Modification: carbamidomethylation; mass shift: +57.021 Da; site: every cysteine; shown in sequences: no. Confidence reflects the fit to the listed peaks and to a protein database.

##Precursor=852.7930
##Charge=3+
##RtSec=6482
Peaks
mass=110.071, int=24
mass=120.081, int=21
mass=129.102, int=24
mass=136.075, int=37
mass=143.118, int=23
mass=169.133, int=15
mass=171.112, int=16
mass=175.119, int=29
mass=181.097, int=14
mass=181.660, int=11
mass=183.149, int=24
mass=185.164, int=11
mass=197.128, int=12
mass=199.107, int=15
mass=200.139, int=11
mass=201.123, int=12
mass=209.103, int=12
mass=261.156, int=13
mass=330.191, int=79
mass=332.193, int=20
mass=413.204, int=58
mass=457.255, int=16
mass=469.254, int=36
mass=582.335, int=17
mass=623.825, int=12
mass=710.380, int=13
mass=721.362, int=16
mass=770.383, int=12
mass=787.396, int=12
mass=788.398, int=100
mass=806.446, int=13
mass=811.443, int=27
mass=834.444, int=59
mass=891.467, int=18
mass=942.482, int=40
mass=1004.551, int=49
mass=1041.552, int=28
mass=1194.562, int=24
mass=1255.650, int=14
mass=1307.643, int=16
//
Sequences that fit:
1) GIPVATHASGIPTVDVVMTQLHAGGK | 90%
Modifications: none | Calculated monoisotopic mass: 2555.3530 Da | Mass error: +1.6 ppm | Intensity explained: 46% | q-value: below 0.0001 | Protein match: DNA gyrase subunit B (gyrB, P9WG45) | Protein positions: 83-108 | Neutral mass: 2555.357 Da | Order taken from the database: G1-I2, P3-S9, P12-V14, D15-V16, T19-Q20, G24-K26
Peak assignments:
261.16	y3+
332.19	y4+
469.25	y5+
582.34	y6+
811.44	y8+
942.48	y9+
1041.55	y10+
1255.65	y12+
171.11	b2+
834.44	b9+
891.47	b10+
1004.55	b11+
129.10	y1-H2O+
143.12	a2+
413.20	internal PTVD
110.07	H immonium

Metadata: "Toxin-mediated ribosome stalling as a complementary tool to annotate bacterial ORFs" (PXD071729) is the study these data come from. Species sampled: Mycobacterium tuberculosis H37Rv. Proteins were subjected to digestion with trypsin. Spectra were acquired on Orbitrap Eclipse.